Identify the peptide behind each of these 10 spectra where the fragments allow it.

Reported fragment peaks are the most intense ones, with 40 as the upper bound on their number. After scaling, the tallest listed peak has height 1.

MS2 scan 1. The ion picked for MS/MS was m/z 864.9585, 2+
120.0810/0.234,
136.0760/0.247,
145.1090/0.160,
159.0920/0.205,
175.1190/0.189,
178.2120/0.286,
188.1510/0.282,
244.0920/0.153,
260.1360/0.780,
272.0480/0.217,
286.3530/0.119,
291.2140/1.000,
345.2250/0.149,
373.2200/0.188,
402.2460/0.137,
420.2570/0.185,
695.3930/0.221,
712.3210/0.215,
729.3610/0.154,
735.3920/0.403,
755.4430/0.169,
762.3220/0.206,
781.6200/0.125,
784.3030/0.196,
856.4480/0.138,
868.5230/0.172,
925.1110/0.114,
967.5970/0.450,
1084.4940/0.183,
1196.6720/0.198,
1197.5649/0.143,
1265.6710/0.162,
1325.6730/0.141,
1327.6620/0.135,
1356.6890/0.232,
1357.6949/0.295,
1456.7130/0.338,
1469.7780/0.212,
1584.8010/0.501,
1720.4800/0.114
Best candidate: (+144.10)-DIC(+57.02)NDVLSLLEK(+144.10) + a sodium ion in place of a proton (+21.982 Da) (site open)
How sure: good, 90%
Other contenders: -
Explained peaks:
m/z 145.1090: cleaved tag
m/z 260.1360: b1
m/z 291.2140: y1
m/z 345.2250: a2
m/z 373.2200: b2
m/z 735.3920: y11²⁺
m/z 755.4430: y5
m/z 762.3220: b5
m/z 856.4480: precursor-NH3²⁺
m/z 868.5230: y6
m/z 967.5970: y7
m/z 1196.6720: y9
m/z 1356.6890: y10
m/z 1357.6949: y10 iso1
m/z 1469.7780: y11

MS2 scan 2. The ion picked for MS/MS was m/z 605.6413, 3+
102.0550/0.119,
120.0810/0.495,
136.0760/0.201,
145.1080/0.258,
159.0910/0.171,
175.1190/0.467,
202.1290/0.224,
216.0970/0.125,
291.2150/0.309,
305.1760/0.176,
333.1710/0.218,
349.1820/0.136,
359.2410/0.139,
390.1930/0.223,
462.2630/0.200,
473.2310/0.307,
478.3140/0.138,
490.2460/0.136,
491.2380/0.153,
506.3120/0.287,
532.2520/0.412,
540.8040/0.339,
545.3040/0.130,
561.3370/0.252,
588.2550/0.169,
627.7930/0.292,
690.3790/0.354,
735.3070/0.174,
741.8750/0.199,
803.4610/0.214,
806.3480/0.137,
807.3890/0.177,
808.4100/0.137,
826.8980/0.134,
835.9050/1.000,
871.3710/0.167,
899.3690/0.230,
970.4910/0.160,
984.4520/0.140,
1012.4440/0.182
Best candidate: no peptide assigned

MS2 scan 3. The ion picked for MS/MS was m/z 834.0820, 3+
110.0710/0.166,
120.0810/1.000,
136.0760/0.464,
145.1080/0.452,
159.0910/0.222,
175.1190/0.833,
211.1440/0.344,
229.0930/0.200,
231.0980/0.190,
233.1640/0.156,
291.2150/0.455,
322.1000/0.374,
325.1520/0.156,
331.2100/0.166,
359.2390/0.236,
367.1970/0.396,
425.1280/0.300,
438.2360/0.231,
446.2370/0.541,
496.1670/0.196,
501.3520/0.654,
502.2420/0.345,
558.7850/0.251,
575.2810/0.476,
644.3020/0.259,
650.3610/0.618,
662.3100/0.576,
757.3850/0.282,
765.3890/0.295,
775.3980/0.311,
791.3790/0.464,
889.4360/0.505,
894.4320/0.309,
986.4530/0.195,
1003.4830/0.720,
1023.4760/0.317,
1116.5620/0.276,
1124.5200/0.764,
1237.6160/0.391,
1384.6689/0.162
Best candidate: (+144.10)-SVN(+0.98)ESLNNLFITEEDYQALR
How sure: firm, 99%
Other contenders: -
PTMs: an iTRAQ 4-plex tag on the N-terminus and deamidation on N3 | Theoretical neutral mass: 2499.2251 Da | Cleavages seen: 16 of 19
Explained peaks:
m/z 120.0810: immonium F
m/z 136.0760: immonium Y
m/z 145.1080: cleaved tag
m/z 175.1190: y1
m/z 229.0930: internal-NN
m/z 231.0980: internal-TE
m/z 331.2100: b2
m/z 359.2390: y3
m/z 446.2370: b3
m/z 575.2810: b4
m/z 644.3020: b5-H2O
m/z 650.3610: y5
m/z 662.3100: b5
m/z 757.3850: b6-H2O
m/z 765.3890: y6
m/z 775.3980: b6
m/z 889.4360: b7
m/z 894.4320: y7
m/z 986.4530: b8-NH3
m/z 1003.4830: b8
m/z 1023.4760: y8
m/z 1116.5620: b9
m/z 1124.5200: y9
m/z 1237.6160: y10
m/z 1384.6689: y11

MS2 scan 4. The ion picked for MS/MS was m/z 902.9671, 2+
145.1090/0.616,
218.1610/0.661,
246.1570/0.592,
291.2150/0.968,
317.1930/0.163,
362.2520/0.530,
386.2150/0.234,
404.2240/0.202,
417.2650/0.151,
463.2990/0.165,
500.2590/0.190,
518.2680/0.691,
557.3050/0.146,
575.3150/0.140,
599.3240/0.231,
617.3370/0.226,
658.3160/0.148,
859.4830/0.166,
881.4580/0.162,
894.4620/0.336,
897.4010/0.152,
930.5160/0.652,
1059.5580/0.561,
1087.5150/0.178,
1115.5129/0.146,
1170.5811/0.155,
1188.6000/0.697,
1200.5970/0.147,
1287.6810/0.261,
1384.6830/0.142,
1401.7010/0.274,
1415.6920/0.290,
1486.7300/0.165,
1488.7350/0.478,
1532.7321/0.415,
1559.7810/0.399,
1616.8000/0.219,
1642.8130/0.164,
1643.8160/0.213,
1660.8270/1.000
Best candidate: (+144.10)-TASNVEEAFINTAK(+144.10) plus a sodium ion in place of a proton (+21.982 Da), site not determined
How sure: good, 90%
Other contenders: -
Explained peaks:
m/z 145.1090: cleaved tag
m/z 218.1610: a1
m/z 246.1570: b1
m/z 291.2150: y1
m/z 317.1930: b2
m/z 362.2520: y2
m/z 386.2150: b3-H2O
m/z 404.2240: b3
m/z 463.2990: y3
m/z 500.2590: b4-H2O
m/z 518.2680: b4
m/z 599.3240: b5-H2O
m/z 617.3370: b5
m/z 894.4620: precursor-NH3²⁺
m/z 897.4010: b7
m/z 1059.5580: y8
m/z 1087.5150: a9
m/z 1115.5129: b9
m/z 1170.5811: y9-H2O
m/z 1188.6000: y9
m/z 1287.6810: y10
m/z 1384.6830: y11-NH3
m/z 1401.7010: y11
m/z 1488.7350: y12
m/z 1559.7810: y13

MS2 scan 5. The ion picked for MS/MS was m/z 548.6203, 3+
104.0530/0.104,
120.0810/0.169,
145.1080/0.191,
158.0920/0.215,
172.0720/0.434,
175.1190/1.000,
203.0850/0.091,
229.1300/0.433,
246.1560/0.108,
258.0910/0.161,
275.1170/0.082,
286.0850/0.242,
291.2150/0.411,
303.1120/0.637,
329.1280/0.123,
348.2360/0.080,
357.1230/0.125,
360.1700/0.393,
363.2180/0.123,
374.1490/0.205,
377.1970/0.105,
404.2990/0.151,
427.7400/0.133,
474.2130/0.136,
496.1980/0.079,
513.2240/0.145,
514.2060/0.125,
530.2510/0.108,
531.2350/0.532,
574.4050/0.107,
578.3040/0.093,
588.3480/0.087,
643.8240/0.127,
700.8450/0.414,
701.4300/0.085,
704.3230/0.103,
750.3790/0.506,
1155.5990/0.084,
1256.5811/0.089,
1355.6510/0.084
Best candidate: (+144.10)-VNMTAEEEGLLK(+144.10) with a sodium ion in place of a proton (+21.982 Da); the site is not settled
How sure: good, 90%
Other contenders: -
Explained peaks:
m/z 104.0530: immonium M
m/z 145.1080: cleaved tag
m/z 291.2150: y1
m/z 363.2180: y5²⁺
m/z 404.2990: y2
m/z 427.7400: y6²⁺
m/z 574.4050: y4
m/z 578.3040: y9²⁺
m/z 643.8240: y10²⁺
m/z 700.8450: y11²⁺
m/z 1155.5990: y9

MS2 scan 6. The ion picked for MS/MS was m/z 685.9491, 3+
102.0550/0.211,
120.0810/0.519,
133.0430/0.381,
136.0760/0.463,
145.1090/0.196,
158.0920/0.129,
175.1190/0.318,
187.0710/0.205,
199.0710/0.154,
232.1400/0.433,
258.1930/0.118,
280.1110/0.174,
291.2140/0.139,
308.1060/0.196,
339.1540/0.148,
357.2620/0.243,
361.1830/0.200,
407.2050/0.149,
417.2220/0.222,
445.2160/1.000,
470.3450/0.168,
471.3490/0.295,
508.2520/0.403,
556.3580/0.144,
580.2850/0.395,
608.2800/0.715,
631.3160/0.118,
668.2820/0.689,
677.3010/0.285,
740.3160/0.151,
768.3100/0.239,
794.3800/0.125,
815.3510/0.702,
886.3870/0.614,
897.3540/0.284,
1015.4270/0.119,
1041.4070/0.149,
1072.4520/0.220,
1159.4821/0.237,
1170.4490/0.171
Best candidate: (+144.10)-N(+0.98)GQYC(+57.02)ESGEAFC(+57.02)FEGR
How sure: good, 95%
Other contenders: -
PTMs: an iTRAQ 4-plex tag on the N-terminus, deamidation on N1, carbamidomethylation on C5 and carbamidomethylation on C12 | Theoretical neutral mass: 2054.8220 Da | Cleavages seen: 13 of 15
Explained peaks:
m/z 102.0550: immonium E
m/z 120.0810: immonium F
m/z 133.0430: immonium C(cam)
m/z 136.0760: immonium Y
m/z 145.1090: cleaved tag
m/z 158.0920: y1-NH3
m/z 175.1190: y1
m/z 187.0710: internal-GE
m/z 232.1400: y2
m/z 280.1110: internal-FC(+57.02)-CO
m/z 308.1060: internal-FC(+57.02)
m/z 361.1830: y3
m/z 417.2220: a3
m/z 445.2160: b3
m/z 508.2520: y4
m/z 580.2850: a4
m/z 608.2800: b4
m/z 668.2820: y5
m/z 740.3160: a5
m/z 768.3100: b5
m/z 815.3510: y6
m/z 886.3870: y7
m/z 897.3540: b6
m/z 1015.4270: y8
m/z 1041.4070: b8
m/z 1072.4520: y9
m/z 1159.4821: y10
m/z 1170.4490: b9

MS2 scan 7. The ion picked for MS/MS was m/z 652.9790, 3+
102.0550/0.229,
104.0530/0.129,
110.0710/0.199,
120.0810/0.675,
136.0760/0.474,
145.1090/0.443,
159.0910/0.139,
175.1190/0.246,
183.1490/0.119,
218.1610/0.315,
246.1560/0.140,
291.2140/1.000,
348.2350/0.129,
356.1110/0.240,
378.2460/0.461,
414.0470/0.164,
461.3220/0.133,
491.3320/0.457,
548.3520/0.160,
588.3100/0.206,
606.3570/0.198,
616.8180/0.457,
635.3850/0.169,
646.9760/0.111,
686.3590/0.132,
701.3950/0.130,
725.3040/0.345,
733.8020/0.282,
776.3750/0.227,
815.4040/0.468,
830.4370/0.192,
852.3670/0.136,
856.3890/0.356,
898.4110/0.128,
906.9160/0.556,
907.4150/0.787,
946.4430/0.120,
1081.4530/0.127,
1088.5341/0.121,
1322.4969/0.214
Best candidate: (+144.10)-TC(+57.02)GFDFSGALEDISK(+144.10) plus a sodium ion in place of a proton (+21.982 Da), site not determined
How sure: good, 90%
Other contenders: -
Explained peaks:
m/z 120.0810: immonium F
m/z 145.1090: cleaved tag
m/z 218.1610: a1
m/z 246.1560: b1
m/z 291.2140: y1
m/z 378.2460: y2
m/z 491.3320: y3
m/z 606.3570: y4
m/z 616.8180: y10²⁺
m/z 646.9760: precursor-H2O³⁺
m/z 725.3040: b5
m/z 776.3750: y13²⁺
m/z 856.3890: y14²⁺

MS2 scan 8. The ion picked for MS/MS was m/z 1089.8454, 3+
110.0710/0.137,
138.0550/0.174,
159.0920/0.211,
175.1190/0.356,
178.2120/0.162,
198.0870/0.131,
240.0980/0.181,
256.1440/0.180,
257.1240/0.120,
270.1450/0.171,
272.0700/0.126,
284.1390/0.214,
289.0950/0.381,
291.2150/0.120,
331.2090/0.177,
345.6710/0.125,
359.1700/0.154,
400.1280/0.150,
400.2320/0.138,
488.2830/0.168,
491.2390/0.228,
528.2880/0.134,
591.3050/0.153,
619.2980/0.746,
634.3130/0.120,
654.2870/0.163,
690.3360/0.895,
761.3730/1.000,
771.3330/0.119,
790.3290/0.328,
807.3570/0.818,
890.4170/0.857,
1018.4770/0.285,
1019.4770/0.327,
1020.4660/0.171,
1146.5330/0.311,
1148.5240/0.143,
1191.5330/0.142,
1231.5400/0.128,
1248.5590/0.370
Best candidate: (+144.10)-SVC(+57.02)QAAEQQC(+57.02)QSSLALLGTPWPFNC(+57.02)NR as its M+1 isotope
How sure: good, 85%
Other contenders: -
PTMs: an iTRAQ 4-plex tag on the N-terminus, carbamidomethylation on C3, carbamidomethylation on C10 and carbamidomethylation on C25 | Theoretical neutral mass: 3265.5189 Da | Cleavages seen: 12 of 26
Explained peaks:
m/z 159.0920: immonium W
m/z 175.1190: y1
m/z 256.1440: internal-PW-CO
m/z 257.1240: internal-QQ
m/z 284.1390: internal-PW
m/z 289.0950: internal-C(+57.02)Q
m/z 331.2090: b2
m/z 359.1700: internal-PFN
m/z 491.2390: b3
m/z 591.3050: a4
m/z 619.2980: b4
m/z 690.3360: b5
m/z 761.3730: b6
m/z 790.3290: y6-NH3
m/z 807.3570: y6
m/z 890.4170: b7
m/z 1018.4770: b8
m/z 1019.4770: b8 iso1
m/z 1146.5330: b9
m/z 1191.5330: y9
m/z 1231.5400: y10-NH3
m/z 1248.5590: y10

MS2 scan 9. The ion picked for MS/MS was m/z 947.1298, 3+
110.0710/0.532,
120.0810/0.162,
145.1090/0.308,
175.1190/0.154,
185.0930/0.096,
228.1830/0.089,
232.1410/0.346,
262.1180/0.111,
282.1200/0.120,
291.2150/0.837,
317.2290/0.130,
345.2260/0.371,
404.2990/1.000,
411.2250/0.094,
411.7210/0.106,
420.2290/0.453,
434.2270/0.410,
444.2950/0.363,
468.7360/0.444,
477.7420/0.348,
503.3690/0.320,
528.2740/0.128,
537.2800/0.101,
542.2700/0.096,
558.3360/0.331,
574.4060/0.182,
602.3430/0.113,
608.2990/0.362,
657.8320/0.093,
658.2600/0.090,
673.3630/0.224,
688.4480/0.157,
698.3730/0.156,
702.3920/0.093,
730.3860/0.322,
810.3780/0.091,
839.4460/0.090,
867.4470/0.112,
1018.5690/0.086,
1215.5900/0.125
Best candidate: (+144.10)-SIVNN(+0.98)GHSFNVEFDDSQDNAVLK(+144.10) as its M+1 isotope
How sure: good, 90%
Other contenders: -
PTMs: an iTRAQ 4-plex tag on the N-terminus, deamidation on N5 and an iTRAQ 4-plex tag on K23 | Theoretical neutral mass: 2837.3712 Da | Cleavages seen: 16 of 22
Explained peaks:
m/z 110.0710: immonium H
m/z 120.0810: immonium F
m/z 145.1090: cleaved tag
m/z 232.1410: b1
m/z 262.1180: internal-FN
m/z 282.1200: internal-GHS
m/z 291.2150: y1
m/z 317.2290: a2
m/z 345.2260: b2
m/z 404.2990: y2
m/z 434.2270: b7²⁺
m/z 444.2950: b3
m/z 468.7360: b8-H2O²⁺
m/z 477.7420: b8²⁺
m/z 503.3690: y3
m/z 542.2700: b9-H2O²⁺
m/z 558.3360: b4
m/z 574.4060: y4
m/z 608.2990: b10²⁺
m/z 657.8320: b11²⁺
m/z 673.3630: b5
m/z 688.4480: y5
m/z 702.3920: a6
m/z 730.3860: b6
m/z 839.4460: a7
m/z 867.4470: b7
m/z 1018.5690: y8
m/z 1215.5900: b10

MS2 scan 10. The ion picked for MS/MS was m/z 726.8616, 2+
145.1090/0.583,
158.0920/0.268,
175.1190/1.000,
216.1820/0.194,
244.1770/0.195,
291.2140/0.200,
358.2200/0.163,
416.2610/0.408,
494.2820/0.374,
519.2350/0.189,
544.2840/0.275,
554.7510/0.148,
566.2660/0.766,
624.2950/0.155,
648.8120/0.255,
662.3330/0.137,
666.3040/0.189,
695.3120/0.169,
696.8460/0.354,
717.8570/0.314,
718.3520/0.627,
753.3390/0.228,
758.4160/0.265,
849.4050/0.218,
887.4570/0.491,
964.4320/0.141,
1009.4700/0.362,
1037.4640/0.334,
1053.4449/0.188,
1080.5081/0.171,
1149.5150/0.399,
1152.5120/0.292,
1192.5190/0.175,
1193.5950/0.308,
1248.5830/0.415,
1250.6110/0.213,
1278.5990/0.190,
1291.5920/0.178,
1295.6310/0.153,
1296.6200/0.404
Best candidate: (+144.10)-VNADEVGGEALGR + a sodium ion in place of a proton (+21.982 Da) (site open)
How sure: good, 90%
Other contenders: -
Explained peaks:
m/z 145.1090: cleaved tag
m/z 158.0920: y1-NH3
m/z 175.1190: y1
m/z 216.1820: a1
m/z 244.1770: b1
m/z 358.2200: b2
m/z 416.2610: y4
m/z 566.2660: b4
m/z 695.3120: b5
m/z 717.8570: precursor-H2O²⁺
m/z 718.3520: precursor-NH3²⁺
m/z 758.4160: y8
m/z 887.4570: y9
m/z 1009.4700: a9
m/z 1037.4640: b9
m/z 1192.5190: y12-NH3
m/z 1250.6110: a12
m/z 1278.5990: b12

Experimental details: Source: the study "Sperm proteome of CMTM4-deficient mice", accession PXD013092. The sample comes from Mus musculus. Sample conditions: material: sperm; itraq mix: Cmtm4 knockout and wild type. For digestion, trypsin was used. Mass spectrometer used: Q Exactive.